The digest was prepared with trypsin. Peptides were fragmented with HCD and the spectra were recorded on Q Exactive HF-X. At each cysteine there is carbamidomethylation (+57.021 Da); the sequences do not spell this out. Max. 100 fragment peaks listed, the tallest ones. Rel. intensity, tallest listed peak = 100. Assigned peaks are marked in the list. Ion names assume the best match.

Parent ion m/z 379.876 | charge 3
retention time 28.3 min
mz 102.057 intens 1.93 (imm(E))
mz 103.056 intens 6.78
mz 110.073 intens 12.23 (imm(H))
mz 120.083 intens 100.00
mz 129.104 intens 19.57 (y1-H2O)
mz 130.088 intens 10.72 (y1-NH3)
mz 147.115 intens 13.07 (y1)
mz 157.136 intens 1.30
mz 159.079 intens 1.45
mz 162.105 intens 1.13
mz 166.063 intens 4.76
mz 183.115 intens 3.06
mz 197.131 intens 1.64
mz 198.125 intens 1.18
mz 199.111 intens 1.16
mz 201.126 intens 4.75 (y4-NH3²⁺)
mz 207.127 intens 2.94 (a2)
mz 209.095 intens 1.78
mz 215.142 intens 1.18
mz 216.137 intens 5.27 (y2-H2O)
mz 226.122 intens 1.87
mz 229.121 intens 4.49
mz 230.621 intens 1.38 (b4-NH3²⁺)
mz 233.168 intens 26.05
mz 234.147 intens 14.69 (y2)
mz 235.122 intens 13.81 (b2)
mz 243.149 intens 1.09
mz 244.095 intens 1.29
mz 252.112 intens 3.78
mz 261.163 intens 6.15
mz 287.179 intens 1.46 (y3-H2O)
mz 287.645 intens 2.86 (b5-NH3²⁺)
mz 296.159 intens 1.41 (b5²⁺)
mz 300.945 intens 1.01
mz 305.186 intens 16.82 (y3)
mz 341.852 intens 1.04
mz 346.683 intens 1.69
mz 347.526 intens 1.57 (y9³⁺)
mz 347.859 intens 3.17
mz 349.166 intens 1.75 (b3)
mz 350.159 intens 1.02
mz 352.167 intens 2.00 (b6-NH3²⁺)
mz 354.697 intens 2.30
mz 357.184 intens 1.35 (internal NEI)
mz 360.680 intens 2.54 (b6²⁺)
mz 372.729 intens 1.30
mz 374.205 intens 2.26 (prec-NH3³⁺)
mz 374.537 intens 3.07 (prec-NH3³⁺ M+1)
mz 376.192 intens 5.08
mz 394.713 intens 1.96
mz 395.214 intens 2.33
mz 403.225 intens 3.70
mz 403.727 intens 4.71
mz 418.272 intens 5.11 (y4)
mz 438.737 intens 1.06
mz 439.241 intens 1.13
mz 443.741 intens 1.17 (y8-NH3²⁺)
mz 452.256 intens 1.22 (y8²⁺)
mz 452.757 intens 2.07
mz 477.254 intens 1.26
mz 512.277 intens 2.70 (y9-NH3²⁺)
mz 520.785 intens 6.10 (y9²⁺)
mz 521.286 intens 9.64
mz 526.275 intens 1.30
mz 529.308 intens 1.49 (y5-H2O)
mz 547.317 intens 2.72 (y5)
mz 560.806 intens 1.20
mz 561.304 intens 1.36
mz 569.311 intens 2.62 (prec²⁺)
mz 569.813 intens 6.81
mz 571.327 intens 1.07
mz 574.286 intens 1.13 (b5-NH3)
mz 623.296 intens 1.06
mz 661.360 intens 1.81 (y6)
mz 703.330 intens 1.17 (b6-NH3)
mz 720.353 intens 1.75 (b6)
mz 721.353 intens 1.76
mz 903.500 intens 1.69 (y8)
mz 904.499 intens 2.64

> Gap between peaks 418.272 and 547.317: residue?
The gap comes to 129.045. The residue that fits is glutamate (E), residue mass 129.043.

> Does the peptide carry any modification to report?
The answer is no.

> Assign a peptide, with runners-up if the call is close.
PHNKNEIASK [99%]